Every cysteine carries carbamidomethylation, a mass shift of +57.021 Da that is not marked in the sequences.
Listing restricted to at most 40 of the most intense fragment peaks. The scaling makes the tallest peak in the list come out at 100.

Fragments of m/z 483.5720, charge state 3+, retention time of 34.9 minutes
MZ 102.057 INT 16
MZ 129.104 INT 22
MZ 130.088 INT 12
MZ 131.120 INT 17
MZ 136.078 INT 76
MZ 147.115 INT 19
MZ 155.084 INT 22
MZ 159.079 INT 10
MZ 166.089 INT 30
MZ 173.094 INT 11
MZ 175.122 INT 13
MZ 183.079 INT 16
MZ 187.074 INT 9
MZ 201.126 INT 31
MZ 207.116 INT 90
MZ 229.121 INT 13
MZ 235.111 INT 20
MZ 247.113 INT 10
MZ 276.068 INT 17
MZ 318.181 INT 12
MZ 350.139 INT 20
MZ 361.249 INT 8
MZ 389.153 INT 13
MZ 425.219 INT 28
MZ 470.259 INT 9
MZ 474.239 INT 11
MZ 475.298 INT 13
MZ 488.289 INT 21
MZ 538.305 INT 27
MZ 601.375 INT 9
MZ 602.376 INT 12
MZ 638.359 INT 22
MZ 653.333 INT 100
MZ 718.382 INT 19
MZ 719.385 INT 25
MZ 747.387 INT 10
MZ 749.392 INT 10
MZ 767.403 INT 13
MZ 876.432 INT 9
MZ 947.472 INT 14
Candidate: LCDLAETYHGAAK
P(correct): 0.90
Modifications: only the fixed ones
Theoretical neutral mass: 1447.6766 Da
Precursor mass error: +12.1 ppm
Matched intensity: 27%
Bonds covered: 5 of 12
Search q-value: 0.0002
Observed mass: 1447.694 Da
Fragment matches:
  102.057 imm. E
  129.104 y1-H2O
  130.088 y1-NH3
  136.078 imm. Y
  147.115 y1
  201.126 y2-NH3
  389.153 b3
  474.239 y9++
  747.387 y7
  876.432 y8
  947.472 y9

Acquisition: Sample details: material: bacterial cells; medium: meat simulation medium; time: exponential growth phase. The protease used was trypsin. Fragmentation was carried out by HCD, with Q Exactive HF-X as the instrument.